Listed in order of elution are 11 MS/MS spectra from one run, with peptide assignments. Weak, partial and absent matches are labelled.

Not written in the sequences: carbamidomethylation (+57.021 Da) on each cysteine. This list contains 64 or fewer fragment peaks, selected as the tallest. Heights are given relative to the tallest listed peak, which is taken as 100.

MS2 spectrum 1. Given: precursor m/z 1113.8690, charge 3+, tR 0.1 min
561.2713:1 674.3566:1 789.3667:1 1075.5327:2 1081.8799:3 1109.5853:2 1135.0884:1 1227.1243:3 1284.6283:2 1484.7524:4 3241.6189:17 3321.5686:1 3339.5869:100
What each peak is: 1484.7524: y16, 1227.1243: y26²⁺, 1284.6283: y27²⁺ +D, 561.2713: b5-H3PO4, 674.3566: b6-H3PO4, 789.3667: b7-H3PO4, 3339.5869: precursor
Interpretation: S(ph)YTNLLDLANGNLSALDYGGSGGGGGGRPPRPR
Assignment confidence: 0.35
Runners-up: SYT(ph)NLLDLANGNLSALDYGGSGGGGGGRPPRPR, probability 0.25

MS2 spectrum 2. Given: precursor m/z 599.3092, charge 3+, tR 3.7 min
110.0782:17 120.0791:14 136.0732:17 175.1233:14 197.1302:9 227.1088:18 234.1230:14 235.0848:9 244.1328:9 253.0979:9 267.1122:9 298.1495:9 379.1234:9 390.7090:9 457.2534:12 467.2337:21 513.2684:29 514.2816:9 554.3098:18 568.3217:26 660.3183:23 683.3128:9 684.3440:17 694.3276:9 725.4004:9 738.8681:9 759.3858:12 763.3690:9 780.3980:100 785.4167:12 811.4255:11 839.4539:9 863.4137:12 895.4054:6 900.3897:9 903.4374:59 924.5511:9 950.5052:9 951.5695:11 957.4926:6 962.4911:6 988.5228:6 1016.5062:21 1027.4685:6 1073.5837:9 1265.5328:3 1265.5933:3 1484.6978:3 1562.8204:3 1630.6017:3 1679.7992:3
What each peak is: 554.3098: y4, 780.3980: y6 +PE, 390.7090: y6²⁺, 950.5052: y8 +GI, 513.2684: b5, 660.3183: b6 +M(ox), 759.3858: b7 +V, 903.4374: b9 +SG, 1016.5062: b10 +I, 763.3690: y6-NH3, 988.5228: a10
Interpretation: RGEIGM(ox)VSGIPEEHLR
Assignment confidence: 0.90
Runners-up: none found

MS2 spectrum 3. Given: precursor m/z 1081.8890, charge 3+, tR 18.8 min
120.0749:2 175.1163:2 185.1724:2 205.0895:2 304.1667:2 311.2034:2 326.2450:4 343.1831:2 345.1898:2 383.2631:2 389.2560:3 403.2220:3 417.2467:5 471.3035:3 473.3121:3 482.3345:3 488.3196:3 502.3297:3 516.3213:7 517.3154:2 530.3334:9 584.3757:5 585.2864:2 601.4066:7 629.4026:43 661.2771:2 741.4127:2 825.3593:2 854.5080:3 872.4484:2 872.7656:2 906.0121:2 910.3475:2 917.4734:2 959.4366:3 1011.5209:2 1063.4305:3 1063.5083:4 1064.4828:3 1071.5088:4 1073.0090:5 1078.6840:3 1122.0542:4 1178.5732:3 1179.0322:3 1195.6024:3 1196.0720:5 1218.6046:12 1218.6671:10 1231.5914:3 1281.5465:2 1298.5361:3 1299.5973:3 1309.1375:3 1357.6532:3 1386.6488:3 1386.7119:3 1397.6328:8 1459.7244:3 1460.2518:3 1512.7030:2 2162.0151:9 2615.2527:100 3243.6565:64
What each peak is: 1071.5088: y19²⁺, 1122.0542: y20²⁺ +T, 2615.2527: y24, 1357.6532: y25²⁺ +V, 1459.7244: y27²⁺ +FG, 326.2450: b3 +VIL, 473.3121: b4 +F, 530.3334: b5 +G, 629.4026: b6 +V, 854.5080: b9 +PGA, 343.1831: y6-H2O²⁺, 1299.5973: y24-NH3²⁺, 601.4066: a6, 3243.6565: precursor, 304.1667: internal FGV, 417.2467: internal LFGV
Interpretation: VILFGVPGAFTPTCSNQHVPGFITQAEDLK
Assignment confidence: 0.60
Runners-up: none found

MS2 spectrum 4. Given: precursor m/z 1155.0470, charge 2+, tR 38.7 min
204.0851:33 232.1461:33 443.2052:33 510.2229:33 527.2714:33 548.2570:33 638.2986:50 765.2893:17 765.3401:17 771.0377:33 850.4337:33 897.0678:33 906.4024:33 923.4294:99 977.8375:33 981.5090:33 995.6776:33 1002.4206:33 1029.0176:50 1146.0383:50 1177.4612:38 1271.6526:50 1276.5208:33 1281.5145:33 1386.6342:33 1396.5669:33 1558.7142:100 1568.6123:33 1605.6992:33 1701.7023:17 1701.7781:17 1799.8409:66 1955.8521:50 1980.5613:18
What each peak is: 923.4294: y8, 1558.7142: y14, 1029.0176: y19²⁺, 510.2229: b5, 638.2986: b6 +Q, 1271.6526: b12, 1799.8409: b17, 906.4024: y8-NH3, 1146.0383: precursor-H2O²⁺
Interpretation: DHASVQINIGHVDENGLYDGR
Assignment confidence: 0.90
Runners-up: none found

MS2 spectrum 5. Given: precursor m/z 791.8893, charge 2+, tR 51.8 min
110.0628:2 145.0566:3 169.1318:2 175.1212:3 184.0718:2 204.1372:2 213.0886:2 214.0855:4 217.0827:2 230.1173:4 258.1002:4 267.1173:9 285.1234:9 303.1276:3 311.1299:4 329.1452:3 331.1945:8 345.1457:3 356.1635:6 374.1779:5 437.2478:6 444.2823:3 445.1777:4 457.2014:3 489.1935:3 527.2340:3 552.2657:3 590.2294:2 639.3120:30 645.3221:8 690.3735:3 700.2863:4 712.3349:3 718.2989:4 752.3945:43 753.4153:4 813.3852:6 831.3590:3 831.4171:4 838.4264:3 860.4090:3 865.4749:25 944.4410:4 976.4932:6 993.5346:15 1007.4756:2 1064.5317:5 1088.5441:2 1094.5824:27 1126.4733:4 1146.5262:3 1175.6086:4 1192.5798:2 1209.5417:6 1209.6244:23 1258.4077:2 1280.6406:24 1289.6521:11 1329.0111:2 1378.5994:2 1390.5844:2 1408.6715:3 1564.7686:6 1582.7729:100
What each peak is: 175.1212: y1 +R, 437.2478: y3 +YV, 639.3120: y5 +SD, 752.3945: y6 +I, 865.4749: y7 +I, 993.5346: y8 +Q, 1094.5824: y9 +T, 1209.6244: y10 +D, 1280.6406: y11 +A, 303.1276: b4, 489.1935: b6 +AD, 718.2989: b8 +TQ, 1146.5262: b12, 1408.6715: b14 +YV, 976.4932: y8-NH3, 1192.5798: y10-NH3, 214.0855: b3-H2O, 285.1234: b4-H2O, 356.1635: b5-H2O, 700.2863: b8-H2O, 813.3852: b9-H2O, 1582.7729: precursor, 217.0827: internal DT
Interpretation: SGSAADTQIISDYVR
Assignment confidence: 0.99
Runners-up: none found

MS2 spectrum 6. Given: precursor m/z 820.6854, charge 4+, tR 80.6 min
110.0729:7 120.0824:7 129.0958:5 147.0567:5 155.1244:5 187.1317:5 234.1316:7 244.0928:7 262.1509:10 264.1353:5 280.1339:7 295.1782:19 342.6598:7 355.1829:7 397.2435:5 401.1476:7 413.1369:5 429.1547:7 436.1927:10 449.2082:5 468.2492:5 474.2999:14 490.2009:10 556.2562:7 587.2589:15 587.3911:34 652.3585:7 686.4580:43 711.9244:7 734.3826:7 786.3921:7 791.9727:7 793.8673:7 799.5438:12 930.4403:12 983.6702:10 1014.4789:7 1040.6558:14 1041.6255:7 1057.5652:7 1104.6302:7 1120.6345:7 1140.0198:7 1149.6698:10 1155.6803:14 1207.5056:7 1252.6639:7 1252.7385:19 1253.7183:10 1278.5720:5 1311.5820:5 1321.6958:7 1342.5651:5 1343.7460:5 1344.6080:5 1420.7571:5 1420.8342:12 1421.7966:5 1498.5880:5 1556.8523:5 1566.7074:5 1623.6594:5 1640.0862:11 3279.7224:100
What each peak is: 262.1509: y2 +SR, 474.2999: y4 +LV, 587.3911: y5 +L, 686.4580: y6 +V, 799.5438: y7 +L, 1040.6558: y10 +GPS, 1155.6803: y11 +D, 1252.7385: y12 +P, 1420.8342: y14 +PA, 490.2009: b4, 587.2589: b5 +P, 342.6598: b6²⁺ +P, 930.4403: b17²⁺, 1014.4789: b19²⁺ +PA, 295.1782: b3-H3PO4, 1140.0198: b22-H2O²⁺, 3279.7224: precursor, 397.2435: internal PSLV
Interpretation: KPS(ph)PPPPPPPARKPS(ph)PAPAPDGPSLVLLVSR
Assignment confidence: 0.90
Runners-up: none found

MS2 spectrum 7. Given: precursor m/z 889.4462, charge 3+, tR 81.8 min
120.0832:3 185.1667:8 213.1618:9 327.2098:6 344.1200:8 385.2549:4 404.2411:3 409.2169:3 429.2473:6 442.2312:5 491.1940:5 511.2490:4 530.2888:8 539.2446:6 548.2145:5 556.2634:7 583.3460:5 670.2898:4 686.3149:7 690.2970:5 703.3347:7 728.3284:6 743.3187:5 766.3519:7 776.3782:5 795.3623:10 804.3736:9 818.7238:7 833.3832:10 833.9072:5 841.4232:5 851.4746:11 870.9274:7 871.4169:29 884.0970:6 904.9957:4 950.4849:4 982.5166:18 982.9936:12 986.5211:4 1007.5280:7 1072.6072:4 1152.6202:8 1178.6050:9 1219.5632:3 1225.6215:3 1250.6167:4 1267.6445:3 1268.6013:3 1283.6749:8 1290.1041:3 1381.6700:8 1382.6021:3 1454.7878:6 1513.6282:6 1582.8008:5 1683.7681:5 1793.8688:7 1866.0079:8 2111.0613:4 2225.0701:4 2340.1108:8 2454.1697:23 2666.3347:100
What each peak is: 1250.6167: y11, 1381.6700: y12 +M, 776.3782: y14²⁺ +GL, 1793.8688: y16 +IE, 982.5166: y18²⁺ +GI, 2111.0613: y19 +F, 2225.0701: y20 +N, 2340.1108: y21 +D, 2454.1697: y22 +N, 818.7238: y22³⁺, 213.1618: b2 +VI, 442.2312: b4 +ND, 556.2634: b5 +N, 703.3347: b6 +F, 986.5211: b9 +GII, 429.2473: y4-H3PO4, 530.2888: y5-H3PO4, 795.3623: y7-NH3, 851.4746: y8-H3PO4, 1152.6202: y11-H3PO4, 1283.6749: y12-H3PO4, 1582.8008: y15-H3PO4, 904.9957: y17-H3PO4²⁺, 1866.0079: y18-H3PO4, 1178.6050: y22-H3PO4²⁺, 539.2446: b5-NH3, 686.3149: b6-NH3, 1267.6445: b12-H2O, 185.1667: a2, 344.1200: internal NDN, 409.2169: internal TVHA, 120.0832: imm(F)
Interpretation: VINDNFGIIEGLMTTVHAITAT(ph)QK
Assignment confidence: 0.75
Runners-up: VINDNFGIIEGLMTTVHAIT(ph)ATQK, probability 0.20

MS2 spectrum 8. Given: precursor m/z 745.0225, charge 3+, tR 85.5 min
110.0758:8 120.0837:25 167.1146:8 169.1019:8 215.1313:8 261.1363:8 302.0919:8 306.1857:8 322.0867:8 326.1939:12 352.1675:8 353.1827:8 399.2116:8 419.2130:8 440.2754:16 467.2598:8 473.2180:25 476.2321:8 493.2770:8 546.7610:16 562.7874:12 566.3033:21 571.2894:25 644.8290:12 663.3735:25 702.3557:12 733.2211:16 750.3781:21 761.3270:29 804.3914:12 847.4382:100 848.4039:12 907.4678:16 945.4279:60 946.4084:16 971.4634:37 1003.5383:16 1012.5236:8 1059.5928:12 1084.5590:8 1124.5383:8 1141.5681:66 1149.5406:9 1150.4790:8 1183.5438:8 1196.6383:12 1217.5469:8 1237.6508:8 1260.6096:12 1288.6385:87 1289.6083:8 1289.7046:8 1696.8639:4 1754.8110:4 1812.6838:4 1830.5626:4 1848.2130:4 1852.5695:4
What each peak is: 761.3270: y7, 945.4279: y9 +PS, 473.2180: y9²⁺, 971.4634: b8, 1084.5590: b9 +I, 1141.5681: b10 +G, 571.2894: b10²⁺, 1288.6385: b11 +F, 644.8290: b11²⁺, 566.3033: y6-H3PO4, 750.3781: y8-H3PO4, 847.4382: y9-H3PO4, 907.4678: b8-CH4SO, 1124.5383: b10-NH3, 848.4039: b16-H3PO4²⁺, 120.0837: imm(F)
Interpretation: DM(ox)LRPDLNIGFPSPGS(ph)PPAR
Assignment confidence: 0.90
Runners-up: none found

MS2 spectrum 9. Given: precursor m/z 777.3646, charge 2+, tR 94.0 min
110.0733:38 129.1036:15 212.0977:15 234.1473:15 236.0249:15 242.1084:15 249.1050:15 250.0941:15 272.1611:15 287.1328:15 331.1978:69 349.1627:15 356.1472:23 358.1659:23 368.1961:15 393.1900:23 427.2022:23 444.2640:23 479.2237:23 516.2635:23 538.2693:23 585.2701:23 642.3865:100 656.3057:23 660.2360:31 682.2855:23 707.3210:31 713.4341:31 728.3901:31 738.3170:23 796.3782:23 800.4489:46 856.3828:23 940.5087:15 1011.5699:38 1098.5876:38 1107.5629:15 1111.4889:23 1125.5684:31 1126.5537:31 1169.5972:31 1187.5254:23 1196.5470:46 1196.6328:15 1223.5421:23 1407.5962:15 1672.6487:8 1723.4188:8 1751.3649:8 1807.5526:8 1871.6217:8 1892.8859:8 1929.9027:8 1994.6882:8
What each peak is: 234.1473: y2 +SK, 331.1978: y3 +P, 642.3865: y6 +PTL, 800.4489: y8 +SA, 1196.5470: y12, 287.1328: b4, 358.1659: b5 +A, 1223.5421: b14, 1407.5962: b16 +PS, 129.1036: y1-H2O, 940.5087: y10-H3PO4, 1098.5876: y12-H3PO4, 1169.5972: y13-H3PO4, 585.2701: b8-H3PO4, 656.3057: b9-H3PO4, 1125.5684: b14-H3PO4, 728.3901: precursor-H3PO4²⁺
Interpretation: GAASASAS(ph)ASAPTLPSK
Assignment confidence: 0.90
Runners-up: GAASAS(ph)ASASAPTLPSK, probability 0.05

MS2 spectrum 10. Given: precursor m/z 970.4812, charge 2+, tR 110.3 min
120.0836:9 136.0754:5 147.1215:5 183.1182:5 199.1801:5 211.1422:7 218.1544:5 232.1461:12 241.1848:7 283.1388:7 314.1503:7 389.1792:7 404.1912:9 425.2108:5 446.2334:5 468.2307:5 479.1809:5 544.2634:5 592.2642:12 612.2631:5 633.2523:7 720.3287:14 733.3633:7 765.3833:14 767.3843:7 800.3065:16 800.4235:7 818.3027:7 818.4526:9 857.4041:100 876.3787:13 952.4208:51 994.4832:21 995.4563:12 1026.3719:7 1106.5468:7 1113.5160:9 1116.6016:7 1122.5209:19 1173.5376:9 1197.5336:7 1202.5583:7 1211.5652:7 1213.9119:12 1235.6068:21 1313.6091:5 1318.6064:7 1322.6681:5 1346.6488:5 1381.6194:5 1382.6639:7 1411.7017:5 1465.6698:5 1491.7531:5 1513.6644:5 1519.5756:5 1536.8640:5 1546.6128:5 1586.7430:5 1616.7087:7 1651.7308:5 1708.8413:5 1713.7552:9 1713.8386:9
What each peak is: 232.1461: y2 +GR, 404.1912: y4 +GD, 765.3833: y7 +FTL, 994.4832: y10 +GGD, 1122.5209: y11 +Q, 1235.6068: y12 +I, 1382.6639: y13 +M(ox), 857.4041: y16²⁺ +PSF, 818.4526: b7, 1322.6681: b12, 1708.8413: b16, 199.1801: a2, 120.0836: imm(F)
Interpretation: IIPSFM(ox)IQGGDFTLGDGR
Assignment confidence: 0.99
Runners-up: none found

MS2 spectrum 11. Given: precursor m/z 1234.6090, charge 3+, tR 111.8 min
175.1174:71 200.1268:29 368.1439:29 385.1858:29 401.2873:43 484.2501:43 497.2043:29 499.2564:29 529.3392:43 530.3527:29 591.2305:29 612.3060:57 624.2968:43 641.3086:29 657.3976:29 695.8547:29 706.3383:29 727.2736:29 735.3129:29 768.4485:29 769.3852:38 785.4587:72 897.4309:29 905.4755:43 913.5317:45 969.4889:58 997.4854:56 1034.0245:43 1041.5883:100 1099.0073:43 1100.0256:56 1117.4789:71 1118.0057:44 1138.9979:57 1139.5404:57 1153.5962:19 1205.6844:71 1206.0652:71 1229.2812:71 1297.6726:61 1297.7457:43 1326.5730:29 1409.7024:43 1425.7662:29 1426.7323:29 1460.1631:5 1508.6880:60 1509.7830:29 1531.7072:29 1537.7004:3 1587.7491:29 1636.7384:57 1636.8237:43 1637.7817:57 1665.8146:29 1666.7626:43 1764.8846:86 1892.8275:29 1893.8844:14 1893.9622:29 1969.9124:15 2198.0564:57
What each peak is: 175.1174: y1 +R, 401.2873: y3 +LL, 529.3392: y4 +Q, 657.3976: y5 +Q, 785.4587: y6 +Q, 913.5317: y7 +Q, 1041.5883: y8 +Q, 1297.6726: y10 +QQ, 1425.7662: y11 +Q, 905.4755: y14²⁺ +QQQ, 969.4889: y15²⁺ +Q, 484.2501: b4, 612.3060: b5 +Q, 1508.6880: b12, 1636.7384: b13 +Q, 768.4485: y6-NH3
Interpretation: NQLQQQQQQQQQQQQQQQQQQQQQQQLLR
Assignment confidence: 0.90
Runners-up: none found

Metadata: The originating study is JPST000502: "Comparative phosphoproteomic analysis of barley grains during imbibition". Sample details: organism: Hordeum vulgare; strain: Golden Promise; material: embryo; extract: phosphopeptide enrichment (HAMMOC, titania). Protease used: trypsin. Acquired on TripleTOF 5600.